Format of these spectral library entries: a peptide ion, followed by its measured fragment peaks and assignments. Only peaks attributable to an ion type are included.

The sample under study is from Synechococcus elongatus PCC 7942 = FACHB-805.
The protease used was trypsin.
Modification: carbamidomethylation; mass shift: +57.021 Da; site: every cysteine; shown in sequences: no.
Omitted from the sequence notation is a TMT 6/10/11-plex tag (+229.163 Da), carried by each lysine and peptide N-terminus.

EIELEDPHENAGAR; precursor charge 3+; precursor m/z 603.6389
m/z 110.072 intensité 18 (immonium H)
m/z 158.093 intensité 3 (y1-NH3)
m/z 175.119 intensité 9 (y1)
m/z 230.170 intensité 100 (whole tag)
m/z 331.218 intensité 3 (a1)
m/z 359.213 intensité 11 (b1)
m/z 377.683 intensité 29 (y7^2)
m/z 426.209 intensité 9 (y8^2)
m/z 472.297 intensité 6 (b2)
m/z 488.257 intensité 13 (y5)
m/z 573.345 intensité 3 (a3)
m/z 601.339 intensité 21 (b3)
m/z 617.300 intensité 28 (y6)
m/z 714.423 intensité 8 (b4)
m/z 754.360 intensité 9 (y7)
m/z 843.466 intensité 5 (b5)
m/z 851.413 intensité 6 (y8)
m/z 958.494 intensité 21 (b6)
Est. probability: 99%

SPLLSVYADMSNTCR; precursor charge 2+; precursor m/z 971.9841
m/z 112.087 intensité 5 (immonium R-NH3)
m/z 136.076 intensité 27 (immonium Y)
m/z 158.092 intensité 7 (y1-NH3)
m/z 175.119 intensité 36 (y1)
m/z 230.170 intensité 100 (whole tag)
m/z 289.207 intensité 25 (a1)
m/z 317.202 intensité 50 (b1)
m/z 318.123 intensité 6 (y2-NH3)
m/z 411.261 intensité 5 (int(PLLS))
m/z 436.196 intensité 4 (y3)
m/z 499.345 intensité 11 (a3)
m/z 527.338 intensité 16 (b3)
m/z 612.427 intensité 5 (a4)
m/z 640.423 intensité 14 (b4)
m/z 727.455 intensité 15 (b5)
m/z 768.313 intensité 35 (y6)
m/z 826.525 intensité 9 (b6)
m/z 954.374 intensité 4 (y8)
m/z 989.583 intensité 5 (b7)
m/z 1117.443 intensité 12 (y9)
m/z 1175.649 intensité 6 (b9)
m/z 1216.508 intensité 7 (y10)
m/z 1303.544 intensité 15 (y11)
m/z 1304.545 intensité 18 (y11+i)
m/z 1416.624 intensité 6 (y12)
m/z 1417.629 intensité 9 (y12+i)
m/z 1626.761 intensité 10 (y14)
Est. probability: 99%

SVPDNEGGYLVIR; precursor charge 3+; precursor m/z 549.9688
m/z 136.076 intensité 43 (immonium Y)
m/z 158.093 intensité 8 (y1-NH3)
m/z 175.119 intensité 42 (y1)
m/z 230.170 intensité 100 (whole tag)
m/z 271.177 intensité 8 (y2-NH3)
m/z 278.113 intensité 9 (int(GGY))
m/z 288.203 intensité 12 (y2)
m/z 317.203 intensité 19 (b1)
m/z 327.130 intensité 5 (int(PDN))
m/z 387.271 intensité 20 (y3)
m/z 416.271 intensité 64 (b2)
m/z 500.356 intensité 22 (y4)
m/z 628.351 intensité 29 (b4)
m/z 663.418 intensité 8 (y5)
m/z 720.439 intensité 12 (y6)
m/z 742.393 intensité 15 (b5)
m/z 777.462 intensité 29 (y7)
Est. probability: 99%

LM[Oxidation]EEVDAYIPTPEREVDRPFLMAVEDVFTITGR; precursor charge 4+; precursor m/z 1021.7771
m/z 120.081 intensité 34 (immonium F)
m/z 136.076 intensité 73 (immonium Y)
m/z 158.093 intensité 12 (y1-NH3)
m/z 175.119 intensité 42 (y1)
m/z 230.171 intensité 100 (whole tag)
m/z 315.260 intensité 29 (a1)
m/z 343.255 intensité 32 (b1)
m/z 684.377 intensité 15 (b4-CH4SO)
m/z 694.387 intensité 11 (y6)
m/z 748.376 intensité 9 (b4)
m/z 793.457 intensité 40 (y7)
m/z 898.471 intensité 32 (b6-CH4SO)
m/z 908.486 intensité 14 (y8)
m/z 926.493 intensité 38 (y16^2)
m/z 945.488 intensité 14 (b14^2)
m/z 962.469 intensité 19 (b6)
m/z 969.509 intensité 25 (b7-CH4SO)
m/z 1005.774 intensité 34 (precursor-CH4SO^4)
m/z 1017.519 intensité 10 (precursor-NH3^4)
m/z 1033.507 intensité 23 (b7)
m/z 1037.525 intensité 18 (y9)
m/z 1041.538 intensité 21 (y27^3)
m/z 1041.873 intensité 54 (y27^3+i)
m/z 1132.572 intensité 19 (b8-CH4SO)
m/z 1136.593 intensité 14 (y10)
m/z 1196.569 intensité 16 (b8)
m/z 1207.634 intensité 14 (y11)
m/z 1245.658 intensité 10 (b9-CH4SO)
m/z 1309.655 intensité 12 (b9)
m/z 1338.672 intensité 12 (y12)
m/z 1379.702 intensité 21 (y24-NH3^2)
m/z 1380.201 intensité 43 (y24-NH3^2+i)
m/z 1695.880 intensité 16 (y15)
Est. probability: 99%

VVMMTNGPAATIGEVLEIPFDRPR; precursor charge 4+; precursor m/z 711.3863
m/z 120.081 intensité 66 (immonium F)
m/z 141.102 intensité 19 (int(PA-CO))
m/z 155.082 intensité 20 (int(GP))
m/z 169.097 intensité 22 (int(PA))
m/z 171.113 intensité 11 (int(IG))
m/z 173.092 intensité 11 (int(AT))
m/z 175.119 intensité 46 (y1)
m/z 187.072 intensité 15 (int(GE))
m/z 226.119 intensité 16 (int(GPA))
m/z 230.171 intensité 100 (whole tag)
m/z 240.134 intensité 15 (int(PAA))
m/z 243.134 intensité 11 (int(LE))
m/z 272.171 intensité 23 (y2)
m/z 286.140 intensité 14 (int(GEV))
m/z 300.155 intensité 12 (int(IGE))
m/z 301.244 intensité 18 (a1)
m/z 329.239 intensité 39 (b1)
m/z 394.214 intensité 10 (y6^2)
m/z 428.274 intensité 42 (y3)
m/z 428.307 intensité 61 (b2)
m/z 450.757 intensité 14 (y7^2)
m/z 559.348 intensité 90 (b3)
m/z 690.387 intensité 58 (b4)
m/z 714.386 intensité 35 (y12^2)
m/z 770.395 intensité 32 (y6-NH3)
m/z 770.927 intensité 27 (y13^2)
m/z 773.426 intensité 17 (b5-H2O)
m/z 787.421 intensité 35 (y6)
m/z 791.435 intensité 30 (b5)
m/z 821.453 intensité 32 (y14^2)
m/z 856.970 intensité 30 (y15^2)
m/z 883.483 intensité 12 (y7-NH3)
m/z 892.490 intensité 27 (y16^2)
m/z 900.505 intensité 14 (y7)
m/z 905.479 intensité 12 (b6)
m/z 941.017 intensité 16 (y17^2)
m/z 945.480 intensité 11 (b7-NH3)
m/z 962.503 intensité 26 (b7)
m/z 969.525 intensité 12 (y18^2)
m/z 1125.605 intensité 10 (y9-NH3)
Est. probability: 99%

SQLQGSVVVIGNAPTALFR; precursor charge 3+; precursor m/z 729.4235
m/z 120.081 intensité 42 (immonium F)
m/z 158.093 intensité 11 (y1-NH3)
m/z 171.113 intensité 7 (int(IG))
m/z 171.149 intensité 10 (int(VV-CO))
m/z 175.119 intensité 48 (y1)
m/z 185.165 intensité 13 (int(VI-CO))
m/z 199.108 intensité 8 (int(PT))
m/z 199.144 intensité 8 (int(VV))
m/z 213.160 intensité 5 (int(VI))
m/z 230.170 intensité 60 (whole tag)
m/z 243.109 intensité 8 (int(GNA))
m/z 252.134 intensité 9 (int(APT-H2O))
m/z 270.145 intensité 15 (int(APT))
m/z 285.156 intensité 7 (int(IGN))
m/z 305.160 intensité 8 (y2-NH3)
m/z 322.187 intensité 7 (y2)
m/z 343.706 intensité 26 (y6-H2O^2)
m/z 383.229 intensité 9 (int(PTAL))
m/z 445.261 intensité 37 (b2)
m/z 506.309 intensité 7 (y4)
m/z 530.350 intensité 10 (a3)
m/z 558.345 intensité 39 (b3)
m/z 607.356 intensité 5 (y5)
m/z 686.403 intensité 31 (b4)
m/z 704.409 intensité 55 (y6)
m/z 743.425 intensité 18 (b5)
m/z 775.446 intensité 14 (y7)
m/z 802.463 intensité 11 (a6)
m/z 812.447 intensité 71 (b6-H2O)
m/z 830.457 intensité 69 (b6)
m/z 872.464 intensité 6 (y8-NH3)
m/z 889.490 intensité 29 (y8)
m/z 901.531 intensité 14 (a7)
m/z 911.516 intensité 15 (b7-H2O)
m/z 929.529 intensité 70 (b7)
m/z 946.511 intensité 100 (y9)
m/z 1028.595 intensité 52 (b8)
m/z 1042.571 intensité 9 (y10-NH3)
m/z 1059.596 intensité 49 (y10)
m/z 1127.663 intensité 17 (b9)
m/z 1158.664 intensité 28 (y11)
m/z 1257.736 intensité 10 (y12)
Est. probability: 99%